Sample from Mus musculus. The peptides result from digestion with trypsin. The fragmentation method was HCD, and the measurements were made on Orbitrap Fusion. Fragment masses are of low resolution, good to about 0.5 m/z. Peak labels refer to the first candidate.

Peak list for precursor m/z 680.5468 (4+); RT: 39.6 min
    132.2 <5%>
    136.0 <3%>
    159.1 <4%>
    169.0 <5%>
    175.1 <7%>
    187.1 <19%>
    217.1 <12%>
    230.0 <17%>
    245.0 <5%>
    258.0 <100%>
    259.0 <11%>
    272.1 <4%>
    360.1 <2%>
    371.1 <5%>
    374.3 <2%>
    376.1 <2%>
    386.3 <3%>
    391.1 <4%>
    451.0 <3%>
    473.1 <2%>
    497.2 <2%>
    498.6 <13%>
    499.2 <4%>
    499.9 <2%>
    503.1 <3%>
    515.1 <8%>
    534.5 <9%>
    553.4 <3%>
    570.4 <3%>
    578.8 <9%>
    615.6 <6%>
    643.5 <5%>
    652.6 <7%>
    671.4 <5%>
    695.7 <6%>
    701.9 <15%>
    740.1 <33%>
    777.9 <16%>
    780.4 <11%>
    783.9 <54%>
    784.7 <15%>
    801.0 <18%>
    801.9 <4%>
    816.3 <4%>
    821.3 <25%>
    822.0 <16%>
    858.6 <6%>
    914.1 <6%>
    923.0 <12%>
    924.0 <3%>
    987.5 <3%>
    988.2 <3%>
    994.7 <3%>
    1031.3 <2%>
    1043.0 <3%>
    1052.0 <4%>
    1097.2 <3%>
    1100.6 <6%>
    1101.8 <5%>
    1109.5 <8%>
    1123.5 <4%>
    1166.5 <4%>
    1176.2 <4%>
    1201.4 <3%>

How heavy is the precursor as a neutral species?
2718.158 Da, calculated as (m/z − 1.00728) × 4.

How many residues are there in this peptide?
24 amino acid residues.

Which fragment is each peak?
y1 +R at 175.1 | y11^2 at 578.8 | y12^2 +E at 643.5 | y15^2 +GEE at 801.0 | y15^3 at 534.5 | y16^2 +D at 858.6 | y17^2 +E at 923.0 | y18^2 +E at 987.5 | y19^2 +E at 1052.0 | y19^3 at 701.9 | y20^2 +D at 1109.5 | y20^3 at 740.1 | y21^3 +M at 783.9 | y22^3 +I at 821.3 | b2 +AW at 258.0 | b3 +I at 371.1 | y4-H2O at 497.2 | a2 at 230.0 | y4 or y9^2 at 515.1 | immonium W at 159.1

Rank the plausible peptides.
AWIMDEEEDGEEEGAGGRQDPSRR - almost certain, 99%

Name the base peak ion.
m/z 258.0 corresponds to b2, i.e. the first 2 residues (AW), charge 1+.

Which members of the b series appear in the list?
b2 and b3.

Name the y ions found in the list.
y1, y11, y12, y15, y16, y17, y18, y19, y20, y21 and y22.